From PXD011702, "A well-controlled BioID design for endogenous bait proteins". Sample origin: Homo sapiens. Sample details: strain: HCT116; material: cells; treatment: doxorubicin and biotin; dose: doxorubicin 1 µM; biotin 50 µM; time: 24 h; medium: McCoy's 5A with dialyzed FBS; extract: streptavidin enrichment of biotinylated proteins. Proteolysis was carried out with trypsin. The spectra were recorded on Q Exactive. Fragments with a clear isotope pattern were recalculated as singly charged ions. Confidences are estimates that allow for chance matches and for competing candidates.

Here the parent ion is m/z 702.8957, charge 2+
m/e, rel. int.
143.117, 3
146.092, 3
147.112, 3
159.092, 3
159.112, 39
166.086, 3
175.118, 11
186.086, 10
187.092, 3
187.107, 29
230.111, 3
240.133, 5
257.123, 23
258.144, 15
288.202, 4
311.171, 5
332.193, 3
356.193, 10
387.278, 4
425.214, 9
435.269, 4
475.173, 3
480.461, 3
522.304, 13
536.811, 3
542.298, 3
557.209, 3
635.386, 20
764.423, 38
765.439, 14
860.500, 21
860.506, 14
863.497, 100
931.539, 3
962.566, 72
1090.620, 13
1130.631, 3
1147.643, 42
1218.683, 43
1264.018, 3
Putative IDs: {"SVAGQVVELSFIR": "99%"}
Mods: none; Molecular formula: C63H105N17O19; Precursor mass error: -0.3 ppm; Share of listed intensity explained: 83%; Cleavages seen: 11 of 12; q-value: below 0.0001; Organism: Homo sapiens
Assigned peaks:
ion	m/z
y7	863.497
y8	962.566
y11	1218.683
y10	1147.643
a2	159.112
y6	764.423
b2	187.107
int(AGQ)	257.123
y5	635.386
b3	258.144
y4	522.304
y9	1090.620
y1	175.118
int(VAGQ)	356.193
int(GQ)	186.086
b5-H2O	425.214
b3-H2O	240.133
y2	288.202
y3	435.269
int(GQ)+i	187.092
y9-H2O(2+)	536.811